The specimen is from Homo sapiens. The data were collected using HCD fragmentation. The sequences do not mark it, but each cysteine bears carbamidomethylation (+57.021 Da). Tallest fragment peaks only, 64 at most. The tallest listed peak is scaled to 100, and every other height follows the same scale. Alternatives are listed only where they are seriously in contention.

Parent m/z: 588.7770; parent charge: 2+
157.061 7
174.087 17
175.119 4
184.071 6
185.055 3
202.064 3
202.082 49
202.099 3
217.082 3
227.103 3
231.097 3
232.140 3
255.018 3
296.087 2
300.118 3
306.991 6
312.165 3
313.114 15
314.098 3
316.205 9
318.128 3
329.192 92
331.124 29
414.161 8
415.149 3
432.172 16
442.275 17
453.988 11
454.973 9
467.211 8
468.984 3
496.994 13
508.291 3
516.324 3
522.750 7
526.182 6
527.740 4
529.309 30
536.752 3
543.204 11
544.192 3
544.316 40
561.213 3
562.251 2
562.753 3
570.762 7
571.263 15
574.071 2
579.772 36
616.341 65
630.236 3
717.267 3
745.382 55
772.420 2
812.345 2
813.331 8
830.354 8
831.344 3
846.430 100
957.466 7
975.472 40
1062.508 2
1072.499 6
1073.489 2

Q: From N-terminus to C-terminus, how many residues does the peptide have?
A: Residues: 11.

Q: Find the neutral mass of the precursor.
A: 1175.539 Da, calculated as (m/z − 1.00728) × 2.

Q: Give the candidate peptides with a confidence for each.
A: NSQ[Deamidated]TESSLPGR
Est. probability: 99%
Other contenders: none close

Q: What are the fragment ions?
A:
ion	m/z
a2	174.087
y1	175.119
b2-H2O	184.071
b2-NH3	185.055
b2	202.082
int(SQ[Deamidated])	217.082
int(Q[Deamidated]T)	231.097
y2	232.140
int(SQ[Deamidated]T-H2O)	300.118
y3-NH3	312.165
b3-H2O	313.114
b3-NH3	314.098
int(SQ[Deamidated]T)	318.128
y3	329.192
b3	331.124
b4-H2O	414.161
b4-NH3	415.149
b4	432.172
y4	442.275
y10-H2O++	522.750
y5	529.309
b5-H2O	543.204
b5-NH3	544.192
b5	561.213
p-H2O++	579.772
y6	616.341
b6-H2O	630.236
b7-H2O	717.267
y7	745.382
b8-H2O	830.354
y8	846.430
y9-H2O	957.466
y9	975.472
y10	1062.508